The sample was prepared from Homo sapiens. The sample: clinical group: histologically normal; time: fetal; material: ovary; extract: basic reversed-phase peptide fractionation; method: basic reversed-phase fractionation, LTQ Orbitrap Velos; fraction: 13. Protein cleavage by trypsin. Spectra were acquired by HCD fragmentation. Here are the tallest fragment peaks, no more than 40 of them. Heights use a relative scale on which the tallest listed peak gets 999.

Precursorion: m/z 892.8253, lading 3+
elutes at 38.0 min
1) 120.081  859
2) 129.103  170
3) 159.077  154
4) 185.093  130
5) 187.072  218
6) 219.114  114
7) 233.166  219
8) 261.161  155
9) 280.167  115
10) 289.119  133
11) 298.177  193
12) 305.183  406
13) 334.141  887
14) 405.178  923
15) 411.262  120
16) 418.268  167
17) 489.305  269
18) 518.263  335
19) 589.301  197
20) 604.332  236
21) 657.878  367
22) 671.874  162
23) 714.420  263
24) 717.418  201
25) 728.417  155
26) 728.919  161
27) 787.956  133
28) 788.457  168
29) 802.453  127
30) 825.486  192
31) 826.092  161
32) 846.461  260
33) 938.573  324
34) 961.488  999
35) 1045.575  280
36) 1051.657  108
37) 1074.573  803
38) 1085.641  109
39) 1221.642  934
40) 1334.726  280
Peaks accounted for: 305.18 (y3); 418.27 (y4); 489.31 (y5); 604.33 (y6); 717.42 (y7); 846.46 (y8); 961.49 (y9); 1074.57 (y10); 1221.64 (y11); 1334.73 (y12); 187.07 (b2); 334.14 (b3); 405.18 (b4); 518.26 (b5); 589.30 (b6); 1045.58 (b10); 671.87 (b13++); 728.42 (b14++); 129.10 (y1-H2O); 159.08 (a2); 185.09 (PS internal); 219.11 (AF internal); 233.17 (IF-CO internal); 261.16 (IF internal); 280.17 (PSI-H2O internal); 298.18 (PSI internal); 411.26 (PSII internal); 120.08 (Imm-F); 728.92 (b14++ iso1)
Interpretation: DAFALAKEKAPSIIFIDELDAIGTK (prob. 99%)
PTMs: none; Calculated mass: 2675.4422 Da; Precursor error: +4.4 ppm; Intensity explained: 83%; Bond coverage: 16 of 24; Observed mass: 2675.454 Da; Order taken from the database: D1-A2, K7-A10, P11-I13, G23-K25